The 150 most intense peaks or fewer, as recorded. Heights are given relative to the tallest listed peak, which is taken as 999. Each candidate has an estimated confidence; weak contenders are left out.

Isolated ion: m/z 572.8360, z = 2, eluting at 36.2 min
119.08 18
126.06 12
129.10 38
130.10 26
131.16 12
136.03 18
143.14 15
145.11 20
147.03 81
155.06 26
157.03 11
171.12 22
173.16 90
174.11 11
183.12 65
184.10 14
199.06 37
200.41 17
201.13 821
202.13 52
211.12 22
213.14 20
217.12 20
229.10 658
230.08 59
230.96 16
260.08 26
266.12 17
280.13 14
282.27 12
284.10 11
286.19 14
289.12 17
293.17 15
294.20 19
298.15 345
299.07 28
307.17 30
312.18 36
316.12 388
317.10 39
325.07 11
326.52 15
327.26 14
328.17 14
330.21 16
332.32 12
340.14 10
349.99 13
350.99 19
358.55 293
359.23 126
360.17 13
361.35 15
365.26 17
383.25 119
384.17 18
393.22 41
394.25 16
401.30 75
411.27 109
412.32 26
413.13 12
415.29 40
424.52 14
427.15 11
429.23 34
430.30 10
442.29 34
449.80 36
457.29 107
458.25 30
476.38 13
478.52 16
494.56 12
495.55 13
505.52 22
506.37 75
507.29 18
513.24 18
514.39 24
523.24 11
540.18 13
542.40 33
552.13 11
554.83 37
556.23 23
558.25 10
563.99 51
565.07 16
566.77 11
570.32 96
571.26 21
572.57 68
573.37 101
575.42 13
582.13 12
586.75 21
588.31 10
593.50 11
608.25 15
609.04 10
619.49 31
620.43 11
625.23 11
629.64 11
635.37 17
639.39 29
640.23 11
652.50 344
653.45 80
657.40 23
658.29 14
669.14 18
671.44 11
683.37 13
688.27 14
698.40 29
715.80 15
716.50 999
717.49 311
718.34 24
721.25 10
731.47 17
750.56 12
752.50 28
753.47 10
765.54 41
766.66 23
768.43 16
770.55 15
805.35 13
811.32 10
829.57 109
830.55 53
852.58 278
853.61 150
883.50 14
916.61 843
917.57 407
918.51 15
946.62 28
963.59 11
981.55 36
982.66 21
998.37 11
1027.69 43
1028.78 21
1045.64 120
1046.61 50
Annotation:
147.03  y1 +K
359.23  y3 +VI
506.37  y4 +M[Oxidation]
619.49  y5 +L
716.50  y6 +P
829.57  y7 +L
415.29  y7^2
916.61  y8 +S
1045.64  y9 +E
229.10  b2 +VE
316.12  b3 +S
429.23  b4 +L
639.39  b6 +PL
129.10  y1-H2O
1027.69  y9-H2O
211.12  b2-H2O
298.15  b3-H2O
411.27  b4-H2O
201.13  a2
401.30  a4
360.17  y3+i
412.32  b4-H2O+i
430.30  b4+i
507.29  y4+i
620.43  y5+i
640.23  b6+i
717.49  y6+i
830.55  y7+i
917.57  y8+i
1028.78  y9-H2O+i
1046.61  y9+i
Top hit: VESLPLM[Oxidation]VIK (confidence 99%)
Molecular formula: C52H93N11O15S
Precursor mass error: +0.1 ppm
Matched intensity: 61%
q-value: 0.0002
From protein: Transcriptional repressor NrdR (nrdR, B8I3X2)
Protein's organism: Ruminiclostridium cellulolyticum
Observed mass: 1143.657 Da

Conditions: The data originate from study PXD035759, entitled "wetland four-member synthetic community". Recorded for this sample: organism: Ruminiclostridium cellulolyticum + Desulfovibrio vulgaris + Methanospirillum hungatei + Methanosaeta concilii; strain: H10 + Hildenborough + JF-1 + GP6; material: cells (quad-culture cell pellet); medium: modified VM medium with 10 g/L cellulose. Proteolysis: trypsin. The peptide ions were fragmented by HCD; the mass spectrometer was LTQ Orbitrap Elite. The fragment scans are low resolution (about ±0.5 m/z).